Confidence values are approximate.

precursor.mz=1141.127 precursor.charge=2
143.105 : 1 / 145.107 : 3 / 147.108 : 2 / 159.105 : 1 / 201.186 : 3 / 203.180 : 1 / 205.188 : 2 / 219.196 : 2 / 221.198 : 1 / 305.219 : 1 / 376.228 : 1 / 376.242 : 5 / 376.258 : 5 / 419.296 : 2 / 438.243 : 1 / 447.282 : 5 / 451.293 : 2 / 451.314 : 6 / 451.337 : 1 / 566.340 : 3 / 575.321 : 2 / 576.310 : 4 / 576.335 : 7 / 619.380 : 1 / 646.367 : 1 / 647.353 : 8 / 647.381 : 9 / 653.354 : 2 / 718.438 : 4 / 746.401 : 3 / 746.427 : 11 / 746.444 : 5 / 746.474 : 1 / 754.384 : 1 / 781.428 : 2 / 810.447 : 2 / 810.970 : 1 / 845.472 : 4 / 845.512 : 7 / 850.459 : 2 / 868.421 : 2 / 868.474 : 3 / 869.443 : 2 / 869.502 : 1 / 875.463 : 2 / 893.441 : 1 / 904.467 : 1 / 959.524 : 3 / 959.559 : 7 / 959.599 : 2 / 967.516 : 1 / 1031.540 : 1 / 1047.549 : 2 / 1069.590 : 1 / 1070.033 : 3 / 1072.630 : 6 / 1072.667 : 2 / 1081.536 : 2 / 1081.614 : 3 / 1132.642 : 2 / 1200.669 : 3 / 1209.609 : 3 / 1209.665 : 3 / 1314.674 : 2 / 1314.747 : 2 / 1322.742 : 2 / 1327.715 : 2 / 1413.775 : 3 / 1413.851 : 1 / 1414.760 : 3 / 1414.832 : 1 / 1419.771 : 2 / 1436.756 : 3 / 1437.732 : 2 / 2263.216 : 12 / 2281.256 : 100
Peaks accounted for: {"y1 +K(itraq8)": 451.31, "y2 +D": 566.34, "y3 +S": 653.35, "y4 +Q": 781.43, "y5 +S": 868.47, "y6 +V": 967.52, "y7 +N": 1081.61, "y8 +Q": 1209.67, "y9 +I": 1322.74, "y10 +N": 1436.76, "b1 +(itraq8)-A": 376.24, "b2 +A": 447.28, "b3 +E": 576.34, "b4 +A": 647.35, "b5 +V": 746.43, "b6 +V": 845.51, "b7 +N": 959.56, "b8 +I": 1072.63, "b9 +Q": 1200.67, "b10 +N": 1314.75, "b11 +V": 1413.78, "y5-H2O": 850.46, "y10-NH3": 1419.77, "a2": 419.30, "a5": 718.44, "parent-NH3^2": 1132.64, "parent": 2281.26, "b11 13C": 1414.76}
Likeliest peptide: (itraq8)-AAEAVVNIQNVSQSDK(itraq8) [0.99]
Mods: an iTRAQ 8-plex tag on the N-terminus and an iTRAQ 8-plex tag on K16
Theoretical neutral mass: 2280.2535 Da
Share of listed intensity explained: 64%
Backbone bonds with an ion: 15 of 15
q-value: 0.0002
Observed mass: 2280.239 Da
Order not shown by the fragments: none

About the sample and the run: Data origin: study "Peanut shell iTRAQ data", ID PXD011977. Organism(s): Arachis hypogaea. Sample details: run type: fraction series; material: shell; extract: high-pH reversed-phase peptide fraction; itraq channels: mixed treatment conditions. Protease used: trypsin. MS used: TripleTOF 5600.